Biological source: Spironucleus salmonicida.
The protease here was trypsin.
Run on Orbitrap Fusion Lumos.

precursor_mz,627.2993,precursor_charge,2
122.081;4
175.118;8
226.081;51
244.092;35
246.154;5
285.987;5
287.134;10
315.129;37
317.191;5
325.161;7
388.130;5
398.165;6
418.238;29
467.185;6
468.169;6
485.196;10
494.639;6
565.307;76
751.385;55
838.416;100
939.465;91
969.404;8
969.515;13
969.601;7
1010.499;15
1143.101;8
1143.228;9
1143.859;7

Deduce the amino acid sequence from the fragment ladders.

Neutral precursor mass: 1252.584 Da, from m/z 627.2993 at charge 2+.

With water plus a proton (19.018) as the starting point, the y ladder from the C-terminus reads:
y1 175.118: +156.100 = R
y2 246.154: +71.036 = A
y3 317.191: +71.037 = A
y4 418.238: +101.047 = T
y5 565.307: +147.069 = F
y6 751.385: +186.078 = W
y7 838.416: +87.031 = S
y8 939.465: +101.049 = T
y9 1010.499: +71.034 = A
MH+ - last y ion: 243.09 = a gap that fits D + Q, or E + N, or G + W (order open)

Start at 1.007 (a proton) and follow the b series from the N-terminus:
b2 244.092: +243.085 = a gap that fits D + Q, or E + N, or G + W (order open)
b3 315.129: +71.037 = A

From these steps alone: <243.085>ATSWFTAAR.

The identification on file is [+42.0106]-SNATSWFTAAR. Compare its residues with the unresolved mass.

243.085 Da is [+42.0106]-SN, whose residues add up to 243.086.
Peptide mass: 1252.584 Da (calculated).

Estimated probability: 99%
Peak annotations: y7 at 838.42, y8 at 939.47, y5 at 565.31, y6 at 751.39, b2-H2O at 226.08, b3 at 315.13, b2 at 244.09, y4 at 418.24, y9 at 1010.50, a3 at 287.13, b5-H2O at 485.20, y1 at 175.12, b4-H2O at 398.17, y3 at 317.19, y2 at 246.15